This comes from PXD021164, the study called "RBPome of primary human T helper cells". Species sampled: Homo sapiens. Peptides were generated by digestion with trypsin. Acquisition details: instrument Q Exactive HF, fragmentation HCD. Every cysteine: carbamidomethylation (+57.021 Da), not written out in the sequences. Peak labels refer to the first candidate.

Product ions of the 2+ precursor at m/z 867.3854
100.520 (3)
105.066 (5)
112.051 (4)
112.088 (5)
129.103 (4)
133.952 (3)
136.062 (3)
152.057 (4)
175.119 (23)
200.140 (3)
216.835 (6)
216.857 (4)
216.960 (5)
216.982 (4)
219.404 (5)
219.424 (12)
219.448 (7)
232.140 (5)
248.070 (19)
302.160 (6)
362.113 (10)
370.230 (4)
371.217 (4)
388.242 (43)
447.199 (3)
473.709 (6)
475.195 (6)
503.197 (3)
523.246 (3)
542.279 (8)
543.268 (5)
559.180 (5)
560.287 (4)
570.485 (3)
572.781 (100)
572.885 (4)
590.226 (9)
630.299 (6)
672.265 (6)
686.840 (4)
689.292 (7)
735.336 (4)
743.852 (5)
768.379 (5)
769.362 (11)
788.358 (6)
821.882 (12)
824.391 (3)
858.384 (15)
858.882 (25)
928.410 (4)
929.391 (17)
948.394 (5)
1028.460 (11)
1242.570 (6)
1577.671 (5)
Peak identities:
| m/z | ion |
|---|---|
| 175.119 | y1 +R |
| 388.242 | y3 +GR |
| 560.287 | y5 +GD |
| 473.709 | y8(2+) +CPE |
| 523.246 | y9(2+) +V |
| 572.781 | y10(2+) +V |
| 630.299 | y11(2+) +D |
| 686.840 | y12(2+) +I |
| 743.852 | y13(2+) +N |
| 248.070 | b2 +SC |
| 362.113 | b3 +N |
| 475.195 | b4 +I |
| 590.226 | b5 +D |
| 689.292 | b6 +V |
| 788.358 | b7 +V |
| 948.394 | b8 +C |
| 370.230 | y3-18 |
| 371.217 | y3-17 |
| 542.279 | y5-18 |
| 543.268 | y5-17 |
| 768.379 | y7-18 |
| 769.362 | y7-17 |
| 928.410 | y8-18 |
| 929.391 | y8-17 |
| 1028.460 | y9-17 |
| 1242.570 | y11-17 |
| 735.336 | y13-17(2+) |
| 672.265 | b6-17 |
| 447.199 | a4 |
| 858.384 | p-18(2+) |
| 858.882 | p-17(2+) |
| 112.088 | immonium R-17 |
Suggested sequence: SCNIDVVCPEGDGRR, 0.99
Modifications: only the fixed ones
Formula: C67H112N24O26S2
Calculated monoisotopic mass: 1732.7621 Da
Share of listed intensity explained: 77%
Backbone bonds with an ion: 10 of 14
Source protein: Protease 1 (P15636)
Taxon: Achromobacter lyticus
Neutral mass: 1732.756 Da
Cleavage: one end was not made by the enzyme
Residues whose order the peaks leave open: S1-C2, P9-E10, G11-D12, G13-R14